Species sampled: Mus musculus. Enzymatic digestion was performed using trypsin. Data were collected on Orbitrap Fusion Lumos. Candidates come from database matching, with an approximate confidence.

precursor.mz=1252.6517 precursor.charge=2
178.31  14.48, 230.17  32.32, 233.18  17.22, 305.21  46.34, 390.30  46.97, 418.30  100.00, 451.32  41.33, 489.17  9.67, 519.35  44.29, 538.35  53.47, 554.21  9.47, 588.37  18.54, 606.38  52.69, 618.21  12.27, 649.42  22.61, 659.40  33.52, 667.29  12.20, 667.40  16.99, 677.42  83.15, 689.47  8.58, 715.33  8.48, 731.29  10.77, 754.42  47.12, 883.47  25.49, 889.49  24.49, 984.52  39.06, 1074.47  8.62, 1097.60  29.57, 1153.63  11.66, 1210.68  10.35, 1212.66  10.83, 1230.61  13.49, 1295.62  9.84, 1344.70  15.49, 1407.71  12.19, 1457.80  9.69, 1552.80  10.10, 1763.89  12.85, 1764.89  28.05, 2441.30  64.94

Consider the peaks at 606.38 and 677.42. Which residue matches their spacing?
Between the peaks lies a gap of 71.04, matching alanine (A), for which the residue mass is 71.04.

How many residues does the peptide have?
17 residues in total.

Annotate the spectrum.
{"305.21": "tag ion", "390.30": "a1", "418.30": "b1", "451.32": "y1", "489.17": "int(PDM(ox)E)", "519.35": "b2", "538.35": "y2", "588.37": "b3-H2O", "606.38": "b3", "618.21": "int(PDM(ox)EE)", "649.42": "a4", "659.40": "b4-H2O", "667.40": "y3", "677.42": "b4", "731.29": "int(PDM(ox)EEI)", "754.42": "y4", "883.47": "y5", "889.49": "b6", "984.52": "y6", "1097.60": "y7", "1210.68": "y8", "1407.71": "b10", "1763.89": "y13-CH4SO"}

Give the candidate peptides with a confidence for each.
(tmtpro)-ITSAPDM(ox)EEILTESESK(tmtpro), probability 99%

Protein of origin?
Translin-associated protein X (Tsnax, Q9QZE7), residues 77 to 93.

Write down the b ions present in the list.
b1, b2, b3, b4, b6 and b10.